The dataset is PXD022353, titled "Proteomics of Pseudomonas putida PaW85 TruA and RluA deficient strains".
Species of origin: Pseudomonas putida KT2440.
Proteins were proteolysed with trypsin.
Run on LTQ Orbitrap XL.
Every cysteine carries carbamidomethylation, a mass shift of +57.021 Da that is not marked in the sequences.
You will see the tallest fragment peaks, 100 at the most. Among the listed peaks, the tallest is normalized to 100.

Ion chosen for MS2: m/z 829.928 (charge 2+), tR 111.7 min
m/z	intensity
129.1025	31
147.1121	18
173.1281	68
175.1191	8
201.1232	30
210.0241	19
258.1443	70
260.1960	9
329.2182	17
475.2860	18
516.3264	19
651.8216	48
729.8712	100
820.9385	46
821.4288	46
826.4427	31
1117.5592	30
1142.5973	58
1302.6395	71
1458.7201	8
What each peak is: 147.1121 y1 +K | 260.1960 y2 +L | 475.2860 y4 +SQ | 826.4427 y7 +HDV | 1117.5592 y9 +YQ | 1302.6395 y11 +GQ | 651.8216 y11++ | 1458.7201 y13 +GV | 729.8712 y13++ | 201.1232 b2 +SI | 258.1443 b3 +G | 129.1025 y1-H2O | 173.1281 a2
Top candidate: SIGVGQYQHDVSQLK - 0.50; or SIGVGQYQHDVSQIK - 0.50